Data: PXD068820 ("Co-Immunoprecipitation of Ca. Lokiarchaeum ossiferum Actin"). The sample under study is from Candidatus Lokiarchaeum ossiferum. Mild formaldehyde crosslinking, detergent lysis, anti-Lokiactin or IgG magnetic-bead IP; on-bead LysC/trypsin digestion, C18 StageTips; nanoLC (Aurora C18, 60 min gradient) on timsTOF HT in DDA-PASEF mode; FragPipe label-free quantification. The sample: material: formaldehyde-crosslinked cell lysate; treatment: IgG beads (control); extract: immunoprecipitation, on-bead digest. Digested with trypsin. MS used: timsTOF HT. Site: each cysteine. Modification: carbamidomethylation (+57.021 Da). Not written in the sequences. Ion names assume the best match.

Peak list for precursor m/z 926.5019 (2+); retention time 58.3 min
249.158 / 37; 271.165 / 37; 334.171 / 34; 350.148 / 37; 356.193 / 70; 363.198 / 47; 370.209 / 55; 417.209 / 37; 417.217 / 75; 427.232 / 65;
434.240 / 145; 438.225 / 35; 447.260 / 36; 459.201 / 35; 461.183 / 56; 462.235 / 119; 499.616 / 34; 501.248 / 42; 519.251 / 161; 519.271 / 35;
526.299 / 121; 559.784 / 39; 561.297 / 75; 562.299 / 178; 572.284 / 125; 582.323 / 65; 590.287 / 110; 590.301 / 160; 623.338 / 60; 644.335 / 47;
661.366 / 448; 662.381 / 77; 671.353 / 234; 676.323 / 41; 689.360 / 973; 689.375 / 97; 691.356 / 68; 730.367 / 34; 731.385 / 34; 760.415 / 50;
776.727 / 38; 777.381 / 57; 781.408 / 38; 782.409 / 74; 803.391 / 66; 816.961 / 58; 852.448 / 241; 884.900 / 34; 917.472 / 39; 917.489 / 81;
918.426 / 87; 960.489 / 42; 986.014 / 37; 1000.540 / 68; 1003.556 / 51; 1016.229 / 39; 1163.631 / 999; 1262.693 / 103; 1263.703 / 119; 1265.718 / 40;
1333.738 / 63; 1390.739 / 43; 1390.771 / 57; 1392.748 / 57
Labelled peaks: [(1163.631, "y11+"), (689.360, "b8+"), (661.366, "a8+"), (852.448, "y8+"), (671.353, "b8-H2O+"), (562.299, "a7+"), (519.251, "b6+"), (434.240, "a5+"), (572.284, "b7-H2O+"), (462.235, "b5+"), (1263.703, "y12+ 13C"), (590.287, "b7+"), (1262.693, "y12+"), (917.489, "prec-H2O++"), (1000.540, "b11+"), (582.323, "y11++"), (1333.738, "y13+"), (623.338, "y5+"), (1390.771, "y14+"), (501.248, "b6-H2O+"), (781.408, "y7+"), (334.171, "b3+")]
Putative peptide: YGLGAGAVPTIAGTFDLTK, good, 90%
Mods: none
Elemental formula: C85H134N20O26
Monoisotopic mass: 1850.9778 Da
Bonds covered: 8 of 18
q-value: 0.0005
Protein: 2-amino-3-ketobutyrate coenzyme A ligase (NEF87_000165, A0ABY6HKG1)
Residues: 71-89
Organism: Candidatus Lokiarchaeum
Order taken from the database: Y1-L3, G4-A5, P9-I11, G13-T14, F15-K19